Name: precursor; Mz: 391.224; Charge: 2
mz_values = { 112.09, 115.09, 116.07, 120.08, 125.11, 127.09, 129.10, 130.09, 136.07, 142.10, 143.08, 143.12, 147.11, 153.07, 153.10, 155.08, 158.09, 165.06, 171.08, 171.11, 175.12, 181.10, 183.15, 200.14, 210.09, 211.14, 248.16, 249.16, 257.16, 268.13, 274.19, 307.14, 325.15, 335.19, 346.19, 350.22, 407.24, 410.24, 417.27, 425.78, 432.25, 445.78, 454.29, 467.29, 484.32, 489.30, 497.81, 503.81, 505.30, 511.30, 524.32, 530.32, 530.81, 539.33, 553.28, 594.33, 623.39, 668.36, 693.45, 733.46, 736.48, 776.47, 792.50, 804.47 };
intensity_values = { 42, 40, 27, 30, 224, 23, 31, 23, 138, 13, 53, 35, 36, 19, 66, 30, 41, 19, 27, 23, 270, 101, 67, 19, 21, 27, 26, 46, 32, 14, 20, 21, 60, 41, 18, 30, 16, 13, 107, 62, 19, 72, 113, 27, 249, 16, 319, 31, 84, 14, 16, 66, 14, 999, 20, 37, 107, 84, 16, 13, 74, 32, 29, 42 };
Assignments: 129.10 (y1-H2O); 130.09 (y1-NH3); 136.07 (imm(Y)); 147.11 (y1); 248.16 (y2); 249.16 (a2); 335.19 (y3); 505.30 (y5); 668.36 (y6)
Proposed peptides:
- IYGLSTK [0.90]
Elemental formula: C36H60N8O11; Theoretical neutral mass: 780.4382 Da; Intensity explained: 11%; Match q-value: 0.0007; Protein match: Oncostatin-M-specific receptor subunit beta (OSMR, Q99650); Location: 601-607; Species: Homo sapiens; Neutral mass: 780.433 Da; Residues the ladder does not order: G3-L4

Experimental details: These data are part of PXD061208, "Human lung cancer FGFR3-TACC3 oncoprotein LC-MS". This one is from Homo sapiens. Sample conditions: strain: A549; material: cell lysate immunoprecipitate; extract: anti-FLAG immunoprecipitation. The enzyme used for digestion was trypsin. MS/MS on Orbitrap Exploris 480, fragmentation by HCD.